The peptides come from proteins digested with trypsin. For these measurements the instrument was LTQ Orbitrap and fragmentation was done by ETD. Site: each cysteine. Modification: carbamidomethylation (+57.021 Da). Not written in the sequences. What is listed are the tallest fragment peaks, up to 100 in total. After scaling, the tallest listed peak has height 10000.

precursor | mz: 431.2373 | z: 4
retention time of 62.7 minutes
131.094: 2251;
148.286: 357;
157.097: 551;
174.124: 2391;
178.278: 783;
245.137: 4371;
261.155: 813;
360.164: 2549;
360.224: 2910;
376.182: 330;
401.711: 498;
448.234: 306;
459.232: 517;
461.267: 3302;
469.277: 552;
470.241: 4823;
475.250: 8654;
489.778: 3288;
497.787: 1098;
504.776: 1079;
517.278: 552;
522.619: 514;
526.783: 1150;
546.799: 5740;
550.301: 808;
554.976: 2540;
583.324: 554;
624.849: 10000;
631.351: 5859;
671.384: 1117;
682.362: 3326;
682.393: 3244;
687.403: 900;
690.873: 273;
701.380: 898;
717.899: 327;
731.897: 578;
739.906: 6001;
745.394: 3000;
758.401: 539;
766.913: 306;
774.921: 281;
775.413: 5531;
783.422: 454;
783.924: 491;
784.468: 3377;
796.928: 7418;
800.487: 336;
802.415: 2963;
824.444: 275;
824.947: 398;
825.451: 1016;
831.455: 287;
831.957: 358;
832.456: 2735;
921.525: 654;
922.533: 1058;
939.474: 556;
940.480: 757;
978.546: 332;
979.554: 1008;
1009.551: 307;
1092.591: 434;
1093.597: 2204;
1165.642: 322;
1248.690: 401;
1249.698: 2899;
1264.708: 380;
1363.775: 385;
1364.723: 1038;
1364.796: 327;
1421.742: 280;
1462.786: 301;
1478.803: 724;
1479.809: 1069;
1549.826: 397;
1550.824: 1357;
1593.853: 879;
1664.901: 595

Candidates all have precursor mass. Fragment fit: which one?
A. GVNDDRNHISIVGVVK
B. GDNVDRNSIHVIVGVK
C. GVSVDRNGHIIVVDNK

GVSVDRNGHIIVVDNK, listed as C.

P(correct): 0.99
Fragment annotation:
m/z 376.182: y3
m/z 687.403: y6
m/z 800.487: y7
m/z 1664.901: y15
m/z 131.094: z1
m/z 245.137: z2
m/z 360.164: z3
m/z 459.232: z4
m/z 671.384: z6
m/z 784.468: z7
m/z 921.525: z8
m/z 461.267: z8++
m/z 978.546: z9
m/z 489.778: z9++
m/z 1092.591: z10
m/z 546.799: z10++
m/z 1248.690: z11
m/z 624.849: z11++
m/z 682.362: z12++
m/z 1462.786: z13
m/z 731.897: z13++
m/z 1549.826: z14
m/z 775.413: z14++
m/z 517.278: z14+++
m/z 824.947: z15++
m/z 550.301: z15+++
m/z 174.124: c2
m/z 261.155: c3
m/z 360.224: c4
m/z 475.250: c5
m/z 631.351: c6
m/z 745.394: c7
m/z 802.415: c8
m/z 401.711: c8++
m/z 939.474: c9
m/z 470.241: c9++
m/z 526.783: c10++
m/z 1165.642: c11
m/z 583.324: c11++
m/z 1264.708: c12
m/z 1363.775: c13
m/z 682.393: c13++
m/z 1478.803: c14
m/z 739.906: c14++
m/z 796.928: c15++
m/z 922.533: z8+H
m/z 979.554: z9+H
m/z 1093.597: z10+H
m/z 1249.698: z11+H
m/z 1364.723: z12+H
m/z 1550.824: z14+H
m/z 1479.809: c14 isotope